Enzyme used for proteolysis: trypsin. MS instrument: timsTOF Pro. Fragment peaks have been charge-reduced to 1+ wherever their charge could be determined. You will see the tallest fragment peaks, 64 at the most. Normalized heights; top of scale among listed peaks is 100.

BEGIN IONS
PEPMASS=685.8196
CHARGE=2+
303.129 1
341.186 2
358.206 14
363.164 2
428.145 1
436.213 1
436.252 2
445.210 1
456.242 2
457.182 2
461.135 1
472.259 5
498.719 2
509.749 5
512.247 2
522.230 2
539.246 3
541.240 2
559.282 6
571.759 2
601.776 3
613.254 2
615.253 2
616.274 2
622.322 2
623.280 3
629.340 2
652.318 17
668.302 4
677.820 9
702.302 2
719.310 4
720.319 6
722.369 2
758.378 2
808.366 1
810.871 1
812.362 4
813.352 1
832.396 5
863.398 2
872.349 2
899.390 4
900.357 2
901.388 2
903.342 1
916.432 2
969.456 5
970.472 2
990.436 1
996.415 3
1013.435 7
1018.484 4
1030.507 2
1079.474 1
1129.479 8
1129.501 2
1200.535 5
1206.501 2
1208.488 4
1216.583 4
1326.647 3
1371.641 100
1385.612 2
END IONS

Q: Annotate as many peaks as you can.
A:
- y3-NH3, 341.186
- y3, 358.206
- y4, 472.259
- b5, 539.246
- y5, 559.282
- b6, 652.318
- y6, 719.310
- b7, 812.362
- y7, 832.396
- b8, 899.390
- y8, 969.456
- b9-NH3, 996.415
- b9, 1013.435
- y9, 1129.479
- y10, 1200.535
- b11-H2O, 1206.501

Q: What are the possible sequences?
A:
1. GIAC(+57.02)HIC(+57.02)SNPNK - confident